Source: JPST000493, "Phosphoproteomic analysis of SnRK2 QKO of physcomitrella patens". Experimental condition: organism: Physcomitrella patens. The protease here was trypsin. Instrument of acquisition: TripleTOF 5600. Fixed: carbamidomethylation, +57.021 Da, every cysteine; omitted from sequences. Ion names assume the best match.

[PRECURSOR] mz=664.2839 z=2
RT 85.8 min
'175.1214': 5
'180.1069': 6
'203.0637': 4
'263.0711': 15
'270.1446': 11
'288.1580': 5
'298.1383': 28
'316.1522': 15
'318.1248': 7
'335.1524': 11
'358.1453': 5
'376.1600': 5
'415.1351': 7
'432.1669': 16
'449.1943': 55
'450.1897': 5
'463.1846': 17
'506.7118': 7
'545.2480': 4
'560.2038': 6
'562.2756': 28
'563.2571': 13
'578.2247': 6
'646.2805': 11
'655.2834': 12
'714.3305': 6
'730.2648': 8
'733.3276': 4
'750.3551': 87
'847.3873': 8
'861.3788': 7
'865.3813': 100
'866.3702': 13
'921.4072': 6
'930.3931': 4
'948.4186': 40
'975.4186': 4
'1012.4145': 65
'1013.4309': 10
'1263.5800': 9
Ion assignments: 175.1214: y1, 335.1524: y2, 449.1943: y3, 562.2756: y4, 750.3551: y6, 865.3813: y7, 1012.4145: y8, 506.7118: y8 2+, 563.2571: y9 2+, 203.0637: b2, 316.1522: b3, 463.1846: b4, 318.1248: y2-NH3, 432.1669: y3-NH3, 545.2480: y4-NH3, 733.3276: y6-NH3, 847.3873: y7-H2O, 948.4186: y8-CH4SO, 298.1383: b3-H2O, 560.2038: b5-H2O, 861.3788: b8-H2O, 975.4186: b9-H2O, 288.1580: a3, 655.2834: precursor-H2O 2+, 263.0711: int. M[+15.9949]D
Candidate sequences:
- DSIM[+15.9949]DSTINCR [very strong, 99%]
Share of listed intensity explained: 84% | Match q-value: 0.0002 | Residues whose order the peaks leave open: D1-S2, S6-T7